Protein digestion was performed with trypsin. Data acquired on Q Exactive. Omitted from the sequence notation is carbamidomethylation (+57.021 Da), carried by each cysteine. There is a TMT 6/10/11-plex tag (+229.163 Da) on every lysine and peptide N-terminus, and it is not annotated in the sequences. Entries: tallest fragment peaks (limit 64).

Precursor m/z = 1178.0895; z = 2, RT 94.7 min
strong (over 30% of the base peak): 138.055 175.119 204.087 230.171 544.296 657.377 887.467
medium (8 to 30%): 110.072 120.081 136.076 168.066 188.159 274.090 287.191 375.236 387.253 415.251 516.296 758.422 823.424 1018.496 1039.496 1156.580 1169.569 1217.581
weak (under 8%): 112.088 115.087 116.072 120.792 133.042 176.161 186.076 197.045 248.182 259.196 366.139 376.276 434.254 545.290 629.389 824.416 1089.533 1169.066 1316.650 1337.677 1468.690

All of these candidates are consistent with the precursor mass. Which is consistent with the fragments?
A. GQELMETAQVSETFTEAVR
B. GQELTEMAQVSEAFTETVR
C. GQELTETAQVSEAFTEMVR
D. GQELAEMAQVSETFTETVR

B
Ion types: b and y; matched: 12 for A, 16 for B, 8 for C and 6 for D.

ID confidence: firm, 99%
Ion assignments: y1 175.119, y3 375.236, y7 823.424, y9 1039.496, y12 1337.677, y13 1468.690, b1 287.191, b2 415.251, b3 544.296, b4 657.377, b5 758.422, b6 887.467, b7 1018.496, b8 1089.533, b9 1217.581, b10 1316.650, a1 259.196, a2 387.253, a3 516.296, precursor-H2O(2+) 1169.066, precursor-NH3(2+) 1169.569, Imm-R-NH3 112.088, Imm-F 120.081, whole tag 230.171